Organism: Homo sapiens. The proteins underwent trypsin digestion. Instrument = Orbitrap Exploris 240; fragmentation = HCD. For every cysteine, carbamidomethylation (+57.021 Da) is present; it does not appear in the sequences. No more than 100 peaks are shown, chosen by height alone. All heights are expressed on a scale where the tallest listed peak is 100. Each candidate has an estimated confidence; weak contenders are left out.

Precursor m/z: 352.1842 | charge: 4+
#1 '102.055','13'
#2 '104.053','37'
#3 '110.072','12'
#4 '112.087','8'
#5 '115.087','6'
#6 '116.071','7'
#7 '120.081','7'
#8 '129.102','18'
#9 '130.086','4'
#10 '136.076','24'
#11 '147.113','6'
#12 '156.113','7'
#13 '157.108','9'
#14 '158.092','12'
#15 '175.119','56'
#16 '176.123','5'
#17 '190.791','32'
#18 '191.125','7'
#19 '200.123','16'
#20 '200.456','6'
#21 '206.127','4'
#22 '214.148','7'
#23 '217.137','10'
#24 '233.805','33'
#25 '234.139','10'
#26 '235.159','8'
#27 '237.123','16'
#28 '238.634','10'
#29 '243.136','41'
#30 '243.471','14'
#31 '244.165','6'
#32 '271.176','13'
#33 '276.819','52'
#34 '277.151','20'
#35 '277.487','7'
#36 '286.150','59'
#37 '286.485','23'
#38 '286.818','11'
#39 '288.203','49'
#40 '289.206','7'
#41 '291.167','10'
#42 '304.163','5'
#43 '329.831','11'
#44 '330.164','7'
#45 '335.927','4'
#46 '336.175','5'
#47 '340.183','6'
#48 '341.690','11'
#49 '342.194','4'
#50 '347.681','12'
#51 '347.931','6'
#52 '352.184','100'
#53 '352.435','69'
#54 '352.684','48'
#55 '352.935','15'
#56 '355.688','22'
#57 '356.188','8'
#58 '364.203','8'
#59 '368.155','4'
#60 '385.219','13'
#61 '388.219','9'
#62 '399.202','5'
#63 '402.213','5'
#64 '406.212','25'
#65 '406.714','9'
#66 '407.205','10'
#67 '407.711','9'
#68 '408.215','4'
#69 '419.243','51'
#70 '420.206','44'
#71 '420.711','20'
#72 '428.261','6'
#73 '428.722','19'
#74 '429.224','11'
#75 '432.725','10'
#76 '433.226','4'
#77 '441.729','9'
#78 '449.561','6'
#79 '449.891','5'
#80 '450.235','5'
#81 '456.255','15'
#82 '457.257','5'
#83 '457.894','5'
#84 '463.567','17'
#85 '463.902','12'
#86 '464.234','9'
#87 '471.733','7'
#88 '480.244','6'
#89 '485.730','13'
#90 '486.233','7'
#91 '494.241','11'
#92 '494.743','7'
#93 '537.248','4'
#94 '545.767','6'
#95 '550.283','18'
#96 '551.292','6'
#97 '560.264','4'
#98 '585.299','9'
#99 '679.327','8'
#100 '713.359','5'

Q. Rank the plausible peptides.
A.
* RRREEEMMIR (prob. 99%)

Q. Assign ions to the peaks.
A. 175.12 (y1) | 288.20 (y2) | 419.24 (y3) | 550.28 (y4) | 679.33 (y5) | 157.11 (b2 2+) | 235.16 (b3 2+) | 200.12 (b4 3+) | 364.20 (b5 2+) | 243.14 (b5 3+) | 428.72 (b6 2+) | 286.15 (b6 3+) | 494.24 (b7 2+) | 329.83 (b7 3+) | 158.09 (y1-NH3) | 271.18 (y2-NH3) | 402.21 (y3-NH3) | 291.17 (b4-NH3 2+) | 355.69 (b5-NH3 2+) | 420.21 (b6-NH3 2+) | 485.73 (b7-NH3 2+) | 347.68 (prec-H2O 4+) | 347.93 (prec-NH3 4+) | 352.18 (prec 4+) | 102.06 (E immonium) | 104.05 (M immonium) | 112.09 (R-NH3 immonium) | 176.12 (y1 13C) | 200.46 (b4 3+ 13C) | 243.47 (b5 3+ 13C) | 286.49 (b6 3+ 13C) | 286.82 (b6 3+ 13C2) | 289.21 (y2 13C) | 330.16 (b7 3+ 13C) | 352.44 (prec 4+ 13C) | 352.68 (prec 4+ 13C2) | 352.94 (prec 4+ 13C3) | 356.19 (b5-NH3 2+ 13C) | 420.71 (b6-NH3 2+ 13C) | 429.22 (b6 2+ 13C) | 486.23 (b7-NH3 2+ 13C) | 494.74 (b7 2+ 13C)

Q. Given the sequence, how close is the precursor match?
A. Theoretical m/z = 352.1842, thus error = -0.1 ppm.